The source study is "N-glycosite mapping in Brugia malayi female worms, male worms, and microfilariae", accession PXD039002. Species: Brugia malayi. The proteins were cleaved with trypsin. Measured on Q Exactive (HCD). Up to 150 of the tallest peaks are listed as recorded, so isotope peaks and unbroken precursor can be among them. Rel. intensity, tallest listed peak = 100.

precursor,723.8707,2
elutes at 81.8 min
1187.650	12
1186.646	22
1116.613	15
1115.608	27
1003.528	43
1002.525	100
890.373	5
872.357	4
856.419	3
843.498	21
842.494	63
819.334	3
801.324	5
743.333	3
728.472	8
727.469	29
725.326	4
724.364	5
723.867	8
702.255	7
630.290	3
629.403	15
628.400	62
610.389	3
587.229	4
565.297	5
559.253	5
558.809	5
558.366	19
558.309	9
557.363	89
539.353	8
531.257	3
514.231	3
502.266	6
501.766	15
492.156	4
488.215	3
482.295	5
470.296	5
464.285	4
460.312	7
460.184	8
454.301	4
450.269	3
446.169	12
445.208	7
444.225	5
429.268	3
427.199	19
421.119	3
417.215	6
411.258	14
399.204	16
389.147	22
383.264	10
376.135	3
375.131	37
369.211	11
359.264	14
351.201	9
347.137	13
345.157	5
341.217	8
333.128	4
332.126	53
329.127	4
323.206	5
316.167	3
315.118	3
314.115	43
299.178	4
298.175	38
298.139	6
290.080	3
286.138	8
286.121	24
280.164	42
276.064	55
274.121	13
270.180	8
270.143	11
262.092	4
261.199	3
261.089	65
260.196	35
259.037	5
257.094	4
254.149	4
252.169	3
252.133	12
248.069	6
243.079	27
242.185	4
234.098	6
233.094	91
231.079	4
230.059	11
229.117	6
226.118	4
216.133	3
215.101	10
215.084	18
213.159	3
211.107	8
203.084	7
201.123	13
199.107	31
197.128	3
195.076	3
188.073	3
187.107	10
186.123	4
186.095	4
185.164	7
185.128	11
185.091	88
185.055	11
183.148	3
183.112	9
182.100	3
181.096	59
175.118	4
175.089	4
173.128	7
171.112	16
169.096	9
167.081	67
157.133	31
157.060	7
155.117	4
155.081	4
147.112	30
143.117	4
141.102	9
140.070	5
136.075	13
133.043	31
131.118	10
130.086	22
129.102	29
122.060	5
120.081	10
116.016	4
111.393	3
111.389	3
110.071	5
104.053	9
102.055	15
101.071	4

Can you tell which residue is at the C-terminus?
Lysine, i.e. K.

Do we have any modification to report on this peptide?
Yes, the peptide bears carbamidomethylation on C5.

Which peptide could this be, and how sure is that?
{"EMALC[+57.0215]DVAPTVLK": "99%"}

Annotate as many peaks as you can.
y9 1002.525, a2 233.094, y5 557.363, b2 261.089, y8 842.494, y6 628.400, internal PT-H2O 181.096, internal C[+57.0215]D 276.064, b3 332.126, y9+i 1003.528, b3-H2O 314.115, internal PTV-H2O 280.164, internal PTV 298.175, internal C[+57.0215]DV 375.131, y2 260.196, internal AL-CO 157.133, imm. C(cam) 133.043, internal PT 199.107, y1 147.112, y7 727.469, y1-H2O 129.102, y10 1115.608, b2-H2O 243.079, y11 1186.646, y1-NH3 130.086, internal LC[+57.0215]D 389.147, y8+i 843.498, b4-H2O 427.199, y5+i 558.366, internal VA 171.112, y6+i 629.403, y10+i 1116.613, a1 102.055, y9²⁺ 501.766, y3 359.264, internal PTVL 411.258, internal TV 201.123, internal LC[+57.0215] 274.121, y11+i 1187.650, internal C[+57.0215]DVA 446.169, internal APT-H2O 252.133, internal APT 270.143, internal VAPT 369.211, internal AL 185.128, internal DV-CO 187.107, internal DV 215.101, imm. M 104.053, internal AP 169.096, y10²⁺ 558.309, internal AP-CO 141.102, internal TV-H2O 183.112, internal ALC[+57.0215]D 460.184, internal DVA 286.138, y7+i 728.472, y5-H2O 539.353, prec²⁺ 723.867, b6-H2O 702.255, y4 460.312, internal TV-CO 173.128, internal VL-CO 185.164, internal MA 203.084, b4 445.208, a4 417.215, internal C[+57.0215]D-CO 248.069, a2+i 234.098, y9²⁺+i 502.266, y10²⁺+i 558.809, b8 890.373, prec²⁺+i 724.364, internal ALC[+57.0215] 345.157, b7-H2O 801.324, y2-H2O 242.185, b5-H2O 587.229, b3+i 333.128, internal MA-CO 175.089, internal PTV+i 299.178, internal VA-CO 143.117, b8-H2O 872.357, b2+i 262.092, y6-H2O 610.389, internal LC[+57.0215]DV 488.215, y2+i 261.199, b7 819.334, b3-H2O+i 315.118, internal MAL 316.167, internal PT-H2O+i 182.100, internal VL 213.159, internal C[+57.0215]DV+i 376.135

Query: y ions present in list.
y1, y2, y3, y4, y5, y6, y7, y8, y9, y10 and y11.